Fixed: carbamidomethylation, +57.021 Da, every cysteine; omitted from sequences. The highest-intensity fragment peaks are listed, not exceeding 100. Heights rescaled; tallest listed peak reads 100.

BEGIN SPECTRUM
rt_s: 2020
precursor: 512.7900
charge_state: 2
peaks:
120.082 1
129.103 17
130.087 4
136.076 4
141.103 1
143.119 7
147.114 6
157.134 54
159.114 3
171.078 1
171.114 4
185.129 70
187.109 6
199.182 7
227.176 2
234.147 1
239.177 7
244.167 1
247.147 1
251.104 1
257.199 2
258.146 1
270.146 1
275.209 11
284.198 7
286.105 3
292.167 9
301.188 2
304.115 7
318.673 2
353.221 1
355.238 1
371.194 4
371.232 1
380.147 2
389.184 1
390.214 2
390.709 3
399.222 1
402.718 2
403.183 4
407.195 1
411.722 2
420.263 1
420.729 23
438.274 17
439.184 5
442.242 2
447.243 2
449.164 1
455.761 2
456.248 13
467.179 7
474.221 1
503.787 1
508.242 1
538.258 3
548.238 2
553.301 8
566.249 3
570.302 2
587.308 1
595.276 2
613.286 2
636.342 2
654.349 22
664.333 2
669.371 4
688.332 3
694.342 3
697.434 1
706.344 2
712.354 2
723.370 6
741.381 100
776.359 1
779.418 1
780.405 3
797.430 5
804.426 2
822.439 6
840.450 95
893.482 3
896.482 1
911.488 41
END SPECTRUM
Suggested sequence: LAVSTDYKK
Confidence: 0.99
Mods: none | Formula: C46H77N11O15 | Mass error: +5.3 ppm | Matched intensity: 86% | Cleavages seen: 8 of 8 | Protein's organism: Homo sapiens | Residues the ladder does not order: none
Peak labels: 741.381 [y6], 840.450 [y7], 185.129 [b2], 157.134 [a2], 911.488 [y8], 420.729 [y7(2+)], 654.349 [y5], 438.274 [y3], 129.103 [y1-H2O], 456.248 [y8(2+)], 275.209 [y2], 292.167 [YK internal], 553.301 [y4], 143.119 [AV-CO internal], 304.115 [STD internal], 467.179 [STDY internal], 284.198 [b3], 187.109 [VS internal], 147.114 [y1], 723.370 [y6-H2O], 822.439 [y7-H2O], 171.114 [AV internal], 371.194 [y6(2+)], 136.076 [immonium Y], 130.087 [y1-NH3], 403.183 [VSTD internal], 159.114 [VS-CO internal], 286.105 [STD-H2O internal], 893.482 [y8-H2O], 411.722 [y7-H2O(2+)], 318.673 [y5-H2O(2+)], 257.199 [y2-H2O], 447.243 [y8-H2O(2+)], 636.342 [y5-H2O], 380.147 [TDY internal], 407.195 [DYK internal], 258.146 [AVS internal], 503.787 [precursor-H2O(2+)], 508.242 [TDYK internal], 371.232 [b4], 420.263 [y3-H2O], 587.308 [b6], 353.221 [b4-H2O]

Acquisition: Sampled organism(s): Homo sapiens. The data were collected using HCD fragmentation.